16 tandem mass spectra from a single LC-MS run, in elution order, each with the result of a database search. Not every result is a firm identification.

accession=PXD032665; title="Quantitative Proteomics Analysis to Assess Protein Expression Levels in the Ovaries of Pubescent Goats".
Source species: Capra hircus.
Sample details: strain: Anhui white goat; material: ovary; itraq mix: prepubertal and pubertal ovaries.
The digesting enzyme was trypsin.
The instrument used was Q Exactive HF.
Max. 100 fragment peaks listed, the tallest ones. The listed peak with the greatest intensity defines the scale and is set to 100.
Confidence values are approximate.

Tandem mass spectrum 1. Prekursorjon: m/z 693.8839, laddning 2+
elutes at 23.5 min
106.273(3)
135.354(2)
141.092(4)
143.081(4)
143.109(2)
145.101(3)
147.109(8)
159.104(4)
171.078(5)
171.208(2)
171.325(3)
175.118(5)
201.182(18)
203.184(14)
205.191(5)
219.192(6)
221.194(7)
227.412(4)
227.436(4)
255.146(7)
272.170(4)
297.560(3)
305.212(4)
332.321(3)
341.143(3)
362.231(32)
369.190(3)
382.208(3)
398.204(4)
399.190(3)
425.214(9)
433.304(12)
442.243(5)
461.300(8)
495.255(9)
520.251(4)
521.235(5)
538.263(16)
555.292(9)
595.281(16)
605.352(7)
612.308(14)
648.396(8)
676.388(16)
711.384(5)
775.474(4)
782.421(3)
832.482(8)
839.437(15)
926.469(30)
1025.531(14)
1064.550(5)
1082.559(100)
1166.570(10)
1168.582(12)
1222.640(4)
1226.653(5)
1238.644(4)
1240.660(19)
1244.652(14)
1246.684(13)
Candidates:
* (itraq8)-GVSGAVGP(ox)P(ox)GPR | 75%
* other | 25%
Explained peaks:
ion	m/z
internal-GP(ox)-CO	143.081
internal-GP(ox)	171.078
y1	175.118
y2-NH3	255.146
y2	272.170
tag ion	305.212
internal-GP(ox)P(ox)G	341.143
b1	362.231
y4-NH3	425.214
a2	433.304
y4	442.243
b2	461.300
y5-NH3	538.263
y5	555.292
y6-NH3	595.281
b4	605.352
y6	612.308
a5	648.396
b5	676.388
y7	711.384
b6	775.474
y8	782.421
b7	832.482
y9	839.437
y10	926.469
y11	1025.531

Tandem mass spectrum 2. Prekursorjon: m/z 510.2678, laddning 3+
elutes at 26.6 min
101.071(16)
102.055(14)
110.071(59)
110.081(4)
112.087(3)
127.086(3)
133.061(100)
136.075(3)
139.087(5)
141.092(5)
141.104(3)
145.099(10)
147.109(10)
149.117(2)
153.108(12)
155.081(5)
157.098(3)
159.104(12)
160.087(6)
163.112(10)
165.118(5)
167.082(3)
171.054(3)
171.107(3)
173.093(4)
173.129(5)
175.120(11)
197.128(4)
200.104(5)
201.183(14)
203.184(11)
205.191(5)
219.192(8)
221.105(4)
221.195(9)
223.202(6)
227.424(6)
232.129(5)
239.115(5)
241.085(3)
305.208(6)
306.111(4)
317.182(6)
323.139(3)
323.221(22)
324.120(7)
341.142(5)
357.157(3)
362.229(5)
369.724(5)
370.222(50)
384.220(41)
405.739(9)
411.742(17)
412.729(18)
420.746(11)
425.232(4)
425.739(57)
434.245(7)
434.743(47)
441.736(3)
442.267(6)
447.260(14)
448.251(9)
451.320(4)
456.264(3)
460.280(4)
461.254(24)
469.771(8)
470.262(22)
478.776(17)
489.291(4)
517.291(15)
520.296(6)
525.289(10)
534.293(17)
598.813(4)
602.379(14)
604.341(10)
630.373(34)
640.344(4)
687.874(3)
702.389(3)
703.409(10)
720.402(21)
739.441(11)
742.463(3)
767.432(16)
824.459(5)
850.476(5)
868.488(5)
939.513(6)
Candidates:
* (itraq8)-ET(-h2o)LHTAQETVN | 85%
* other | 15%
Elemental formula: C58[13C]7H105N18[15N]O23 | Matched intensity: 53% | Source protein: Lipid-binding serum glycoprotein N-terminal domain-containing protein (LOC102171351, A0A452DYF3)
Explained peaks:
ion	m/z
Q immonium	101.071
E immonium	102.055
H immonium	110.071
y1	133.061
internal-TA-H2O	155.081
internal-TA	173.093
internal-T(-h2o)L	197.128
internal-AQ	200.104
internal-HT-H2O	221.105
y2	232.129
internal-HT	239.115
b4²⁺	384.220
b5-H2O²⁺	425.739
b5²⁺	434.743
b6-H2O²⁺	461.254
b6²⁺	470.262
a2	489.291
b2	517.291
b7-H2O²⁺	525.289
b7²⁺	534.293
b8²⁺	598.813
a3	602.379
b3	630.373
a4	739.441
b4	767.432
b5-H2O	850.476
b5	868.488
b6	939.513

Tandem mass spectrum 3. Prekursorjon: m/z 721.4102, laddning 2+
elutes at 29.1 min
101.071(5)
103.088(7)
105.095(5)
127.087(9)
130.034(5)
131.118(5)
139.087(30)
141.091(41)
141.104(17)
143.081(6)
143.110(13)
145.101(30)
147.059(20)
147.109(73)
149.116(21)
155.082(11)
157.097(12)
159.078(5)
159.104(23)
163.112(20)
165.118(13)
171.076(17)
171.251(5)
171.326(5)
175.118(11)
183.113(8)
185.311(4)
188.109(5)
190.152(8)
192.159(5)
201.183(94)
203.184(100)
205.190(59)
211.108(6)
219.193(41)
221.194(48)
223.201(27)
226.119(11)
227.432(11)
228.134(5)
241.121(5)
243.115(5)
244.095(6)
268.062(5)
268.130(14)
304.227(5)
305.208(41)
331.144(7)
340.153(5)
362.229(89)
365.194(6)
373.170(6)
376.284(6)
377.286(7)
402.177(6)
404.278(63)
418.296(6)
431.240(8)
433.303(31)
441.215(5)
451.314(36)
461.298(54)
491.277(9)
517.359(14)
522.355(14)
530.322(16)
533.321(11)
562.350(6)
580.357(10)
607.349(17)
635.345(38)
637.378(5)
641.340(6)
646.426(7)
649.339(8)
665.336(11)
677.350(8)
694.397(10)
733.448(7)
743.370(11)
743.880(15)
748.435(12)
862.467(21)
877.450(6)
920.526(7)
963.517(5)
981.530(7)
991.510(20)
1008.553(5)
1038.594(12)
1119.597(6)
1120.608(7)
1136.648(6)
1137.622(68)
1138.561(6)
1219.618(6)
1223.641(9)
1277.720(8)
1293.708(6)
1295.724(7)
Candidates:
* (itraq8)-GVC(pam)LNEK(itraq8) | 90%
Elemental formula: C48[13C]14H108N16[15N]2O18S | Matched intensity: 24%
Explained peaks:
ion	m/z
tag ion	305.208
b1	362.229
internal-C(pam)LN	402.177
a2	433.303
y1	451.314
b2	461.298
y2-H2O	562.350
y2	580.357
a3	607.349
b3	635.345
y3	694.397
b4	748.435
b5	862.467
y5-H2O	963.517
y5	981.530
b6	991.510

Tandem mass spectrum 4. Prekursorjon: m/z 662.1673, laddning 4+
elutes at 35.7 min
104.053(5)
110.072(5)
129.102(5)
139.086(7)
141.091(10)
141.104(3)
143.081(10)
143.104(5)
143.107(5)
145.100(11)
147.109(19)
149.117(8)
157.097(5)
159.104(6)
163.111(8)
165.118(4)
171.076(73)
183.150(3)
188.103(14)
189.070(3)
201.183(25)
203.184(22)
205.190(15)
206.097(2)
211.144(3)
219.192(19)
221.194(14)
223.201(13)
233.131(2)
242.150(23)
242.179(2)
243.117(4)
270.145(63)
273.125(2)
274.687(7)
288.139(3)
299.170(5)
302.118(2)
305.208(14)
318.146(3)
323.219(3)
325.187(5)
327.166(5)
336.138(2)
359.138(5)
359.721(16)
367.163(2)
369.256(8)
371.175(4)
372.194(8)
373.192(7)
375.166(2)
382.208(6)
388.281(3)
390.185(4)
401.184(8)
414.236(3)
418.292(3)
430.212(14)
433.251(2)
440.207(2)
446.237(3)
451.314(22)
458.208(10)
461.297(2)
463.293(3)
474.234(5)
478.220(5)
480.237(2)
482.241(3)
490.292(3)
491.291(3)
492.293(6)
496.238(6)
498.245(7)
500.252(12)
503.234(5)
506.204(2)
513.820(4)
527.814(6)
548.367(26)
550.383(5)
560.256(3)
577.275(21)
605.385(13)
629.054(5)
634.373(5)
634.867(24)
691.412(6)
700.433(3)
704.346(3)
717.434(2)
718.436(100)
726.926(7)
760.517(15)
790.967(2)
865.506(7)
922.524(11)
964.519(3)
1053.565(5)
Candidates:
* (itraq8)-K(itraq8)TSEVDLAK(itraq8)PLVK(itraq8) at M+1 | 85%
* other | 15%
Elemental formula: C92[13C]28H210N28[15N]4O32 | Matched intensity: 12%
Explained peaks:
ion	m/z
tag ion	305.208
b1²⁺	369.256
y1	451.314
b3²⁺	463.293
b4²⁺	527.814
y2	550.383
b9³⁺	629.054
b6²⁺	634.867
b7²⁺	691.412
b8²⁺	726.926
y4	760.517

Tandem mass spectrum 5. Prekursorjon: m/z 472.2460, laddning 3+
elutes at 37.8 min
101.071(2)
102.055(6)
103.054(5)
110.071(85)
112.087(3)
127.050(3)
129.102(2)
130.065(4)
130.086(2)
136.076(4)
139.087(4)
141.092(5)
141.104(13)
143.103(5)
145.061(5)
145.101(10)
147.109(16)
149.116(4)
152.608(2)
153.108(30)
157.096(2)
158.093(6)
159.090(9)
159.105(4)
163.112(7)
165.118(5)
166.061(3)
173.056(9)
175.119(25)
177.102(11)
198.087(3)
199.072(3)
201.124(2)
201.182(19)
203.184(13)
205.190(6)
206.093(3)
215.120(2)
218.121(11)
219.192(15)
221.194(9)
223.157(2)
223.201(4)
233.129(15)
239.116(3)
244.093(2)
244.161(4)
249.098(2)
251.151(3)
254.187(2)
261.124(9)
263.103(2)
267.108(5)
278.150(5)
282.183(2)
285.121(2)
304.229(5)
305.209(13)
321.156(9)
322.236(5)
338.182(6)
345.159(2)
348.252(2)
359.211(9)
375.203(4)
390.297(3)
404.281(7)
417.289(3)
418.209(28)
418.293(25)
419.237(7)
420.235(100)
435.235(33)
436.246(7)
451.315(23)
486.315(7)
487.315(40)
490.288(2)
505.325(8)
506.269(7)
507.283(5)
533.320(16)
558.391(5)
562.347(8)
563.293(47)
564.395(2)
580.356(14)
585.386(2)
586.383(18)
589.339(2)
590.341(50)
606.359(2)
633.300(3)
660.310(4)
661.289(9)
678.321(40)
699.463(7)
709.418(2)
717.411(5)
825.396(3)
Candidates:
* (itraq8)-DLGFN(deam)GAPYR | 99%
Elemental formula: C57[13C]7H95N16[15N]O19 | Matched intensity: 40%
Explained peaks:
ion	m/z
R-NH3 immonium	112.087
Y immonium	136.076
y1-NH3	158.093
y1	175.119
y3²⁺	218.121
internal-N(deam)GA	244.093
y2-NH3	321.156
y2	338.182
y3-NH3	418.209
b1	420.235
y3	435.235
a2	505.325
y4	506.269
b2	533.320
a3	562.347
y5	563.293
b3	590.341
y6-NH3	661.289
y6	678.321
y7	825.396

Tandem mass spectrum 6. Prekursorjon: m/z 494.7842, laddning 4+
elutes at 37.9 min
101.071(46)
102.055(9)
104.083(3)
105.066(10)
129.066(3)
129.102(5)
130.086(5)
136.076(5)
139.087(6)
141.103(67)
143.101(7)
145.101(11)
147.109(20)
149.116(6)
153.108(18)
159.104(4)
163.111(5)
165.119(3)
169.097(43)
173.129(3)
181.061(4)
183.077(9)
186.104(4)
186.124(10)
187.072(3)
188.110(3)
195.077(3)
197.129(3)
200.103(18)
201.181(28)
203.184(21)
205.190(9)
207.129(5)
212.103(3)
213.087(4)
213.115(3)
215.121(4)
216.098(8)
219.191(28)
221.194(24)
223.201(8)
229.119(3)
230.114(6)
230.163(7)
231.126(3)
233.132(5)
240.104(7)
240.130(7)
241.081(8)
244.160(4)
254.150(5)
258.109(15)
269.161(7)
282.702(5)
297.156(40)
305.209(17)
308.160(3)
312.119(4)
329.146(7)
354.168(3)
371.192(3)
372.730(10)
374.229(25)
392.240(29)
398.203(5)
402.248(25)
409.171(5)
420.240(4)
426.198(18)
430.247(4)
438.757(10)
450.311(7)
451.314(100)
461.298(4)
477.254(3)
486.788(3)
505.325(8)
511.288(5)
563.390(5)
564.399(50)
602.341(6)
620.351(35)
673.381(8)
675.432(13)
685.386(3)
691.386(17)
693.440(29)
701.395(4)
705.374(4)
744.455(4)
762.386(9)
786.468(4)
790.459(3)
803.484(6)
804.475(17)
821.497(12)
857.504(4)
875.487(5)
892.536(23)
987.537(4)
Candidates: unassigned

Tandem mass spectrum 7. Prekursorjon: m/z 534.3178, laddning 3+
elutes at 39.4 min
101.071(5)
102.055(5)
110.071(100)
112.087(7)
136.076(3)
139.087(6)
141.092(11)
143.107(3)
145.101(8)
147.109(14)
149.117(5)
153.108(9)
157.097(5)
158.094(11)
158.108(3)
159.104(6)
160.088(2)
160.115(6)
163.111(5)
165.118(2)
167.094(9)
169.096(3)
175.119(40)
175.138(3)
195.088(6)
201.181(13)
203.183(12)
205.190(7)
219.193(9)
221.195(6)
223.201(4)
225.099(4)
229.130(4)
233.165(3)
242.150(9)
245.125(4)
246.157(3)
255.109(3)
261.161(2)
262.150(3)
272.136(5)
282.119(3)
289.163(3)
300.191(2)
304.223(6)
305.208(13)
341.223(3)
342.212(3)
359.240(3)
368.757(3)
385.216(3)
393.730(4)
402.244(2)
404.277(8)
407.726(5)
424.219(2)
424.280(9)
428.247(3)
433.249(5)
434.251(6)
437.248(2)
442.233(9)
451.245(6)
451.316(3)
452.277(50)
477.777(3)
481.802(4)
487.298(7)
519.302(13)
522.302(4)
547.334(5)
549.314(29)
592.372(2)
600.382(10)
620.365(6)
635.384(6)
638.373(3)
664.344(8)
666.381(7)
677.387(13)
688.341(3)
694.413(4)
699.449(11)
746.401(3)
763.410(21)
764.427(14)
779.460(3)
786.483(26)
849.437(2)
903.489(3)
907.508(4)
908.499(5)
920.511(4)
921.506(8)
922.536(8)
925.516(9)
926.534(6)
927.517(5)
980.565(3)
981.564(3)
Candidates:
* (itraq8)-FPAGHSVIQLAR at M+1 | 90%
Elemental formula: C66[13C]7H118N21[15N]O18 | Matched intensity: 47%
Explained peaks:
ion	m/z
Q immonium	101.071
H immonium	110.071
R-NH3 immonium	112.087
y1-NH3	158.094
internal-GH-CO	167.094
internal-PA	169.096
y1	175.119
internal-GH	195.088
internal-HS	225.099
y2-NH3	229.130
internal-IQ	242.150
y2	246.157
internal-GHS	282.119
internal-SVI	300.191
y3-NH3	342.212
y3	359.240
b5²⁺	407.726
a1	424.280
internal-SVIQ	428.247
internal-HSVI	437.248
b6-H2O²⁺	442.233
b6²⁺	451.245
b1	452.277
y4	487.298
a3	592.372
y5	600.382
b3	620.365
b4	677.387
y6	699.449
y7	786.483
y9	980.565
y9 M+1	981.564

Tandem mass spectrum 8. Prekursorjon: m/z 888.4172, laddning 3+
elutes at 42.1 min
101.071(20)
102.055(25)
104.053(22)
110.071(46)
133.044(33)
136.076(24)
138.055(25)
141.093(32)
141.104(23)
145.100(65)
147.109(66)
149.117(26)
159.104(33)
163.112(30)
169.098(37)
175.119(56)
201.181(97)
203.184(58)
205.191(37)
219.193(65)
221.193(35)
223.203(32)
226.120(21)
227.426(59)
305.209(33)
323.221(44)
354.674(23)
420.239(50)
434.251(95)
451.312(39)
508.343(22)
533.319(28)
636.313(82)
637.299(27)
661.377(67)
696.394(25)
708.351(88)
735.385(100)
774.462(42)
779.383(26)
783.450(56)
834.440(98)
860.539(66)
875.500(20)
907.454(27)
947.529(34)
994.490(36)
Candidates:
* (itraq8)-DSEVVLC(cam)GGTESMSQAPYC(pam)VR | 70%
* other | 30%
Explained peaks:
ion	m/z
Q immonium	101.071
E immonium	102.055
M immonium	104.053
C(cam) immonium	133.044
Y immonium	136.076
y1	175.119
y5²⁺	354.674
b1	420.239
b3	636.313
y5	708.351
b4	735.385
y6	779.383
b5	834.440
y7	907.454
b6	947.529
y8	994.490

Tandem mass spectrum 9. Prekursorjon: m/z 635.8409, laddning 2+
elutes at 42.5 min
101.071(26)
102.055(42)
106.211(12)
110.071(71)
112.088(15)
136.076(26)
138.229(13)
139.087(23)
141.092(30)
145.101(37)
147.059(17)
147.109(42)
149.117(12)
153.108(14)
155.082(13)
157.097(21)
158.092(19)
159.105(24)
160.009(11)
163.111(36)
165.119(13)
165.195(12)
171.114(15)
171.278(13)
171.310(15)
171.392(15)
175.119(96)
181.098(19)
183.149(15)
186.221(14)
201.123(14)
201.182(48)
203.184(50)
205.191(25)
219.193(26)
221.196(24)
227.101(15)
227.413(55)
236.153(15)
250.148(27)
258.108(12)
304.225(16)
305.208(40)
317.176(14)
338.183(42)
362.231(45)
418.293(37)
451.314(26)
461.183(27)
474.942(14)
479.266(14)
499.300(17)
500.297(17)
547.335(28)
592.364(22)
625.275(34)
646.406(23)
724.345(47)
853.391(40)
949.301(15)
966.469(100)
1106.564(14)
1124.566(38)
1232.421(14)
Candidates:
* (itraq8)-IEVFC(pam)ER | 50%
* other | 50%
Explained peaks:
ion	m/z
E immonium	102.055
R-NH3 immonium	112.088
y1-NH3	158.092
y1	175.119
b1	418.293
y3-NH3	461.183
b2	547.335
y4	625.275
b3	646.406
y5	724.345
y6	853.391

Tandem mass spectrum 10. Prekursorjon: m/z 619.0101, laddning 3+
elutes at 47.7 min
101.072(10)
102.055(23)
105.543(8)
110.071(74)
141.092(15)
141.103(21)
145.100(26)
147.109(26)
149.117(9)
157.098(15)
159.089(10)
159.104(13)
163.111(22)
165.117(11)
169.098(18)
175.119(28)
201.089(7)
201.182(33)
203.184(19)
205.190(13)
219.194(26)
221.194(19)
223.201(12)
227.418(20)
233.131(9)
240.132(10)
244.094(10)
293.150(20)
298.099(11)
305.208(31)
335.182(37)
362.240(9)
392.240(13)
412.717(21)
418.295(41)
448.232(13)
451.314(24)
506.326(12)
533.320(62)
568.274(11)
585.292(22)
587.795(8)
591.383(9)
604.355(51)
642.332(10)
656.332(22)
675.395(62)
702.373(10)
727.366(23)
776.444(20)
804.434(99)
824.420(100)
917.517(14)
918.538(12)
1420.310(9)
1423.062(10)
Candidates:
* (itraq8)-LDAAELLPAAHC(cam)LR at M+1 | 99%
Elemental formula: C74[13C]7H136N23[15N]O23S | Matched intensity: 59%
Explained peaks:
ion	m/z
E immonium	102.055
H immonium	110.071
internal-PA-CO	141.103
internal-PA	169.098
y1	175.119
internal-PAA	240.132
y4²⁺	293.150
internal-HC(cam)	298.099
y7²⁺	412.717
b1	418.295
y3	448.232
b2	533.320
y4-NH3	568.274
y4	585.292
b3	604.355
y5	656.332
b4	675.395
y6	727.366
a5	776.444
b5	804.434
y7	824.420
b6	917.517

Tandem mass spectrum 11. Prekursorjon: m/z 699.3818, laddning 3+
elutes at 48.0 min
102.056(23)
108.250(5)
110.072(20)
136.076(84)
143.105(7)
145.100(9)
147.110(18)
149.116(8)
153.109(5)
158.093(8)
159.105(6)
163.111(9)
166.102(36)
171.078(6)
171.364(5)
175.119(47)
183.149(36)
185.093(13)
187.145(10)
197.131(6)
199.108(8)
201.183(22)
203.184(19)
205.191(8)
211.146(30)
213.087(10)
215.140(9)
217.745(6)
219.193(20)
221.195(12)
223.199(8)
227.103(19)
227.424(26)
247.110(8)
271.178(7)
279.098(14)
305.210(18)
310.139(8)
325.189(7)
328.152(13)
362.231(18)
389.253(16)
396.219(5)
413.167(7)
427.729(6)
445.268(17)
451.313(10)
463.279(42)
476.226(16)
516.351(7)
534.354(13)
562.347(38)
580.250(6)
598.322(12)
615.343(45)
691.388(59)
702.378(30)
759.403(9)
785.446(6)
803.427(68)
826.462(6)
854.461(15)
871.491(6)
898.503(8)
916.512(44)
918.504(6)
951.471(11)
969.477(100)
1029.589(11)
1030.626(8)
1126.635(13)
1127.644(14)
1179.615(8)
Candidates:
* (itraq8)-GTVEYDPLLTSPETLR at M+1 | 99%
Elemental formula: C86[13C]7H151N22[15N]O31 | Matched intensity: 65% | Source protein: Copper-transporting ATPase 1 (ATP7A, A0A452EVF9)
Explained peaks:
ion	m/z
E immonium	102.056
Y immonium	136.076
y1-NH3	158.093
y1	175.119
internal-SP	185.093
internal-LT-CO	187.145
internal-PE-CO	199.108
internal-DP	213.087
internal-LT	215.140
internal-PE	227.103
y2-NH3	271.178
internal-YD	279.098
tag ion	305.210
b1	362.231
y3	389.253
b2-H2O	445.268
b2	463.279
a3	534.354
b3	562.347
y5-NH3	598.322
y5	615.343
b4	691.388
y6	702.378
y7	803.427
a5	826.462
b5	854.461
y8-H2O	898.503
y8	916.512
b6-H2O	951.471
b6	969.477
y9	1029.589
y10	1126.635
y10 M+1	1127.644
b8	1179.615

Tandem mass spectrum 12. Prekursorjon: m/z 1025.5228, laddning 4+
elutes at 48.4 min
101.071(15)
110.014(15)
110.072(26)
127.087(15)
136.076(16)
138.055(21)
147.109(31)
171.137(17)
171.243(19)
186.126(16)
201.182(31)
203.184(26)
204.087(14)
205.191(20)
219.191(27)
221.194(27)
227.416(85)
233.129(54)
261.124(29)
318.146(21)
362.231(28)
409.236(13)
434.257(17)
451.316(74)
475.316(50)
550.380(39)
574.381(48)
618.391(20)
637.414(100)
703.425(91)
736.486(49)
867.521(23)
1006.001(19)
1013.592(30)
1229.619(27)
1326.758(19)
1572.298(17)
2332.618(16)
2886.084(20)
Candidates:
* (itraq8)-GLVEPVNVVDN(deam)GDGTHTVTYTPSQEGPYMVSVK(itraq8) | 65%
* (itraq8)-GLVEPVNVVDNGDGTHTVTYTPSQEGPYMVSVK(itraq8) at M+1 | 15%
* (itraq8)-GLVEPVNVVDNGDGTHTVTYTPSQ(deam)EGPYMVSVK(itraq8) | 5%
Either deamidation, or the instrument picked a heavier isotope.
Explained peaks (best match):
ion	m/z
Q immonium	101.071
H immonium	110.072
Y immonium	136.076
internal-PY-CO	233.129
internal-PY	261.124
internal-MVS	318.146
b1	362.231
y1	451.316
b2	475.316
y2	550.380
b3	574.381
y3	637.414
b4	703.425
y4	736.486
y5	867.521
b7	1013.592
b10	1326.758

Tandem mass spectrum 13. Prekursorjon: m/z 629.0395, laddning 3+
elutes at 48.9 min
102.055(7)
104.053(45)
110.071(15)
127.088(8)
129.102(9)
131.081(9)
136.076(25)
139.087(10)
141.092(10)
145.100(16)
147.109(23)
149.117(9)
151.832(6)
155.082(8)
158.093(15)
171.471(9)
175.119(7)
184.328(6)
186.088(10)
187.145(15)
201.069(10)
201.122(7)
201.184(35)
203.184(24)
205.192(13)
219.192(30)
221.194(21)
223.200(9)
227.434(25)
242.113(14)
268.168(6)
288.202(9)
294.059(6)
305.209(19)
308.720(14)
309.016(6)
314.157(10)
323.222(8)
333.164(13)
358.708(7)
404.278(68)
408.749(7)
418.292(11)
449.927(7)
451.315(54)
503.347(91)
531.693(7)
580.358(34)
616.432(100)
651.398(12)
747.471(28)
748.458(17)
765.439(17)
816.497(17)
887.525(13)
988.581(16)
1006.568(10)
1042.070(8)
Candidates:
* (itraq8)-VVLMSATLNAEK(itraq8) at M+1 | 99%
Elemental formula: C69[13C]14H146N20[15N]2O24S | Matched intensity: 51%
Explained peaks:
ion	m/z
E immonium	102.055
M immonium	104.053
internal-NA-CO	158.093
internal-NA	186.088
tag ion	305.209
b1	404.278
y1	451.315
b2	503.347
y2	580.358
b3	616.432
y3	651.398
b4	747.471
y4	765.439
b5-H2O	816.497
b6-H2O	887.525
b7-H2O	988.581

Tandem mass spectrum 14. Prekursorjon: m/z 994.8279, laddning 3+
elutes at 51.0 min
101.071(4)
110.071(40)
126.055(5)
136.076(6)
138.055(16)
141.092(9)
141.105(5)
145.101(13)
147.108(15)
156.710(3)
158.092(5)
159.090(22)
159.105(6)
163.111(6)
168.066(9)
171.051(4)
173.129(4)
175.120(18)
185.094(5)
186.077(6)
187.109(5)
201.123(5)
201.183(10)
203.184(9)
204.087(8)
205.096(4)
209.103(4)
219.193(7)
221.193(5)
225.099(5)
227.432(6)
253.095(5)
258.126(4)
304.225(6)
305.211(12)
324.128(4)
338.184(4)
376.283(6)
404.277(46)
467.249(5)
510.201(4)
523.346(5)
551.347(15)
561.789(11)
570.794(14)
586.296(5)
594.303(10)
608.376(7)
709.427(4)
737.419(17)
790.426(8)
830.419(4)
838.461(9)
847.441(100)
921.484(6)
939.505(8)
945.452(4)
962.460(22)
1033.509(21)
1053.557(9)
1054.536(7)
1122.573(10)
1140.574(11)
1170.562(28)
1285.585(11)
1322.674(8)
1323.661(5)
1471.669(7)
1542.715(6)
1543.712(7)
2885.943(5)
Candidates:
* (itraq8)-VFGETTNSLSVAWDHADGPVQQYR at M+1 | 99%
Elemental formula: C125[13C]7H197N36[15N]O42 | Matched intensity: 72%
Explained peaks:
ion	m/z
Q immonium	101.071
H immonium	110.071
Y immonium	136.076
y1-NH3	158.092
W immonium	159.090
internal-SL-CO	173.129
y1	175.120
internal-SV	187.109
internal-SL	201.123
internal-FG	205.096
internal-HA	209.103
internal-DH-CO	225.099
internal-DH	253.095
internal-AW	258.126
tag ion	305.211
internal-DHA	324.128
y2	338.184
a1	376.283
b1	404.277
a2	523.346
b2	551.347
y4	594.303
b3	608.376
b4	737.419
y6	790.426
y7-NH3	830.419
b5	838.461
y7	847.441
b6-H2O	921.484
b6	939.505
y8-NH3	945.452
y8	962.460
y9	1033.509
b7	1053.557
b8-H2O	1122.573
b8	1140.574
y10	1170.562
y11	1285.585
b22²⁺	1322.674
b10-NH3	1323.661
y12	1471.669
y13	1542.715
y13 M+1	1543.712

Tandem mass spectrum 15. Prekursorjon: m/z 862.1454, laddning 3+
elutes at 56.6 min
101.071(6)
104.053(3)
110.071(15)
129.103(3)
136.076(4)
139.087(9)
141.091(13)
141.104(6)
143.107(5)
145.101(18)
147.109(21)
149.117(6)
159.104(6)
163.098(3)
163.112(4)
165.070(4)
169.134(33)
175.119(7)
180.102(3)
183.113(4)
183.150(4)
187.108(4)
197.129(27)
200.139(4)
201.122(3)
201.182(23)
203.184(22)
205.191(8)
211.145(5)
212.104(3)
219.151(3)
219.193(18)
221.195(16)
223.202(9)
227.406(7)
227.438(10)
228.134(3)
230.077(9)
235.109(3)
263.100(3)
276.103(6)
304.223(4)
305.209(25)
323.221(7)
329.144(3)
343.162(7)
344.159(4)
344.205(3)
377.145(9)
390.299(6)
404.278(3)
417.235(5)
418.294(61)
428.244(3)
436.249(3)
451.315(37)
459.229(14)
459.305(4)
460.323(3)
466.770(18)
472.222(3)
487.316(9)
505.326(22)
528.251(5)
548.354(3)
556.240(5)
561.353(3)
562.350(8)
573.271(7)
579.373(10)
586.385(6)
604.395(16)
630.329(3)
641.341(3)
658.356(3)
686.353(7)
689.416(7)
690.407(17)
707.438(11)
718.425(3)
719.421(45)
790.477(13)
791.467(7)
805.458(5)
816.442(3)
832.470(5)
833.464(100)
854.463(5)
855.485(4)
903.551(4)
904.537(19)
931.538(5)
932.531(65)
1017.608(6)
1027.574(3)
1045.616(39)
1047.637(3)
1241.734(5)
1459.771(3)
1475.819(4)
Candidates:
* (itraq8)-ISVN(deam)NVLPVFDNLM(ox)QQK(itraq8) | 95%
Elemental formula: C101[13C]14H190N28[15N]2O34S | Matched intensity: 59%
Explained peaks:
ion	m/z
Q immonium	101.071
M immonium	104.053
internal-PV-CO	169.134
internal-LP-CO	183.150
internal-SV	187.108
internal-PV	197.129
internal-NL-CO	200.139
internal-LP	211.145
internal-NL	228.134
internal-N(deam)N	230.077
internal-FD-CO	235.109
internal-FD	263.100
tag ion	305.209
internal-VN(deam)N	329.144
internal-DNL	343.162
internal-FDN	377.145
a1	390.299
b1	418.294
y1	451.315
b2-H2O	487.316
b2	505.326
y2-NH3	562.350
y2	579.373
b3-H2O	586.385
b3	604.395
y3-NH3	690.407
y3	707.438
b4	719.421
b5-NH3	816.442
b5	833.464
y4	854.463
y5-CH4SO	903.551
a6	904.537
b6	932.531
b7	1045.616
b9	1241.734

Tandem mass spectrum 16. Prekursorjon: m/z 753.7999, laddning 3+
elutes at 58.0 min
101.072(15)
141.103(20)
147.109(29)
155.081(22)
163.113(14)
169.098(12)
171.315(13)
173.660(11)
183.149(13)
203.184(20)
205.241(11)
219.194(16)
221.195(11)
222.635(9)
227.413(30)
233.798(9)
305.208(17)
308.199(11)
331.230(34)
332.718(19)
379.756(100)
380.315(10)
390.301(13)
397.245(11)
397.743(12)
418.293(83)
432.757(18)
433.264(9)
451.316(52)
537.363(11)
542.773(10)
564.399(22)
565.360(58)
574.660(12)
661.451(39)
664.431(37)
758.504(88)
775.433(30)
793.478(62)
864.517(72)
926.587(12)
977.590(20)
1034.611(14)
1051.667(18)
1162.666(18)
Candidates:
* (itraq8)-LFVEALGQIGPAPPLK(itraq8) at M+1 | 99%
Elemental formula: C93[13C]14H176N24[15N]2O26 | Matched intensity: 69%
Explained peaks:
ion	m/z
Q immonium	101.072
internal-PA-CO	141.103
internal-GP	155.081
internal-PA	169.098
y3²⁺	331.230
y4²⁺	379.756
a1	390.301
b1	418.293
y1	451.316
a2	537.363
y2	564.399
b2	565.360
y3	661.451
b3	664.431
y4	758.504
b4	793.478
b5	864.517
y6	926.587
b6	977.590
b7	1034.611
b8	1162.666